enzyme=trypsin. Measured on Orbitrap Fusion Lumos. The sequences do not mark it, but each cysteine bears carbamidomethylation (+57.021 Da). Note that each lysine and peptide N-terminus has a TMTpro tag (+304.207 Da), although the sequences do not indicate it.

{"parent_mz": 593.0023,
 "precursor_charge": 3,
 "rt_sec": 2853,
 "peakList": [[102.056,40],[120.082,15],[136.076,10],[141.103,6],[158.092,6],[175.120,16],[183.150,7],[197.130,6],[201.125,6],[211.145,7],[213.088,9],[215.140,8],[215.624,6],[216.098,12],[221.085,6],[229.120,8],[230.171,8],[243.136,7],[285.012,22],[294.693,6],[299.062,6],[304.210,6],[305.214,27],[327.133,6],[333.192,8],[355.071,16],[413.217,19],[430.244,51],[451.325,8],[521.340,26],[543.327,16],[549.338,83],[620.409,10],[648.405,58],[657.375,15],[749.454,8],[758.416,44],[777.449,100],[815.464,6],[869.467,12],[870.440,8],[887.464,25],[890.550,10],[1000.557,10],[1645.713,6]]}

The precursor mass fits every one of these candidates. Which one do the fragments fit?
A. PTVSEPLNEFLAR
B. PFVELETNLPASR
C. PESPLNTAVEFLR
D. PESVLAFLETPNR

The answer is B. In terms of matched b and y ions, the counts are 1 for A, 12 for B, 1 for C and 1 for D.

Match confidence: 99%
Peak assignments: y1 at 175.120 | y3 at 333.192 | y4 at 430.244 | y4^2 at 215.624 | y5 at 543.327 | y6 at 657.375 | y7 at 758.416 | y8 at 887.464 | y9 at 1000.557 | b2 at 549.338 | b3 at 648.405 | b4 at 777.449 | b5 at 890.550 | y1-NH3 at 158.092 | y4-NH3 at 413.217 | y8-H2O at 869.467 | y8-NH3 at 870.440 | a2 at 521.340 | a3 at 620.409 | a4 at 749.454 | int. LP-CO at 183.150 | int. VE-CO at 201.125 | int. LP at 211.145 | int. EL-CO at 215.140 | int. TN at 216.098 | int. VE at 229.120 | int. EL at 243.136 | E immonium at 102.056 | F immonium at 120.082 | tag ion at 305.214